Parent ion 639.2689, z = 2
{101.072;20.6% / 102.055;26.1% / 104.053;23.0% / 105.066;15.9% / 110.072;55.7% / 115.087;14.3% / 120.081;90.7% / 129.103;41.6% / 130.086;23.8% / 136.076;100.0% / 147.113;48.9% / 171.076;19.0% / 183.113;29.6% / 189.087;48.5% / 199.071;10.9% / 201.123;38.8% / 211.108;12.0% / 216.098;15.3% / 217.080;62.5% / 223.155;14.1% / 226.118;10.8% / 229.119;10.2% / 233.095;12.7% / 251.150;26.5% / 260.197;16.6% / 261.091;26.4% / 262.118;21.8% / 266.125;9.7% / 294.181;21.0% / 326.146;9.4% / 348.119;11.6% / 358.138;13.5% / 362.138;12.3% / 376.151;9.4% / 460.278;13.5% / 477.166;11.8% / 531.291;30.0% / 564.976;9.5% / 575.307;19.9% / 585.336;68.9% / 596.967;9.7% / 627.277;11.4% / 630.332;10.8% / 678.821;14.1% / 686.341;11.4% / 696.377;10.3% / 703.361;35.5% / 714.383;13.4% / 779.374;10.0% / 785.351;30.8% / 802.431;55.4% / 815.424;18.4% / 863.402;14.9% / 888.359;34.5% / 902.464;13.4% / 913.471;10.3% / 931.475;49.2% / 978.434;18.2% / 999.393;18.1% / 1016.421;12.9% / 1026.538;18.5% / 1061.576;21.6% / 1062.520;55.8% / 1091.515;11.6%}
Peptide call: FNQCGTCTEFK - 0.99
Formula: C54H80N14O18S2; Monoisotopic mass: 1276.5216 Da; Intensity explained: 25%; Bond coverage: 6 of 10; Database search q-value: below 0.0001; Source protein: Cathepsin Z (Ctsz, Q9WUU7); Residues: 169-179; Organism: Mus musculus; Residues whose order the peaks leave open: F1-N2, G5-T6, C7-E9
Assigned peaks:
147.11: y1
294.18: y2
627.28: y5
785.35: y7
888.36: y8
1016.42: y9
262.12: b2
129.10: y1-H2O
130.09: y1-NH3
999.39: y9-NH3
101.07: imm Q
102.06: imm E
120.08: imm F
Apparently also in the isolation window: SEMEVQDAELK (2+, m/z 639.80): b2 217.08, y2 260.20, y4 460.28, b4 477.17, y5 575.31, y6 703.36, y7 802.43, y8 931.48, y9 1062.52

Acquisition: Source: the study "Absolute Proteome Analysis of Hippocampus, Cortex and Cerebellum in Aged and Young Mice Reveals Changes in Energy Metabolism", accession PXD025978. The sample is from Mus musculus. Recorded for this sample: strain: C57BL/10J; extract: SDS lysate, MED FASP LysC and trypsin digest. Protein cleavage by trypsin. Tandem mass spectra were obtained on Q Exactive HF by means of HCD fragmentation.